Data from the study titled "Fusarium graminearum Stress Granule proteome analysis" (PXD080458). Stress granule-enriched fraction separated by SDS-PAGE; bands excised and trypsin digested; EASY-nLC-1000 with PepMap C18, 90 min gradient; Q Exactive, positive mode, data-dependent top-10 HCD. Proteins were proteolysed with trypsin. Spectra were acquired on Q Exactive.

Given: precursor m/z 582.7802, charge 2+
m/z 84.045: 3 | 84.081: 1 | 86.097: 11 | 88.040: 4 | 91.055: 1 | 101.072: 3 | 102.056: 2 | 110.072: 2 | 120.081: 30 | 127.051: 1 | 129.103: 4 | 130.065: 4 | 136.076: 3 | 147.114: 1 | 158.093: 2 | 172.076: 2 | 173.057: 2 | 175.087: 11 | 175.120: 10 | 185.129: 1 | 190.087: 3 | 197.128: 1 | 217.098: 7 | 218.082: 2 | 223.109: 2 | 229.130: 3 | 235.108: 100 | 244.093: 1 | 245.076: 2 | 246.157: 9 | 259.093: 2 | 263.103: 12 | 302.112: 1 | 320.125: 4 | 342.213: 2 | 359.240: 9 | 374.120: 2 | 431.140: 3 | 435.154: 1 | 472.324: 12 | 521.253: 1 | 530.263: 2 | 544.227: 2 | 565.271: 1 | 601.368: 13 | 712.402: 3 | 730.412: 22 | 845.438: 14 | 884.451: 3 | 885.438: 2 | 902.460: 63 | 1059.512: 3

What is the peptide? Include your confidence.
DFGDEELLAR (confidence 0.99)

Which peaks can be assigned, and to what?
[(84.045, "imm. E-18"), (86.097, "imm. L/I"), (88.040, "a1"), (102.056, "imm. E"), (120.081, "imm. F"), (158.093, "y1-17"), (173.057, "GD internal"), (175.120, "y1"), (185.129, "LA internal"), (229.130, "y2-17"), (235.108, "a2"), (245.076, "DE internal"), (246.157, "y2"), (259.093, "EE internal"), (263.103, "b2"), (302.112, "b3-18"), (320.125, "b3"), (342.213, "y3-17"), (359.240, "y3"), (374.120, "DEE internal"), (431.140, "GDEE internal"), (435.154, "b4"), (472.324, "y4"), (601.368, "y5"), (712.402, "y6-18"), (730.412, "y6"), (845.438, "y7"), (884.451, "y8-18"), (885.438, "y8-17"), (902.460, "y8")]

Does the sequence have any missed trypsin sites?
No missed cleavages.

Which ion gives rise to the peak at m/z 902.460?
At m/z 902.460: y8, corresponding to the last 8 residues (GDEELLAR), charge 1+.

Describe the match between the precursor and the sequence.
The computed m/z is 582.7802; the error is therefore 0.0 ppm.

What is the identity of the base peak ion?
Peak at m/z 235.108, assigned a2: the first 2 residues (DF), charge 1+, minus CO.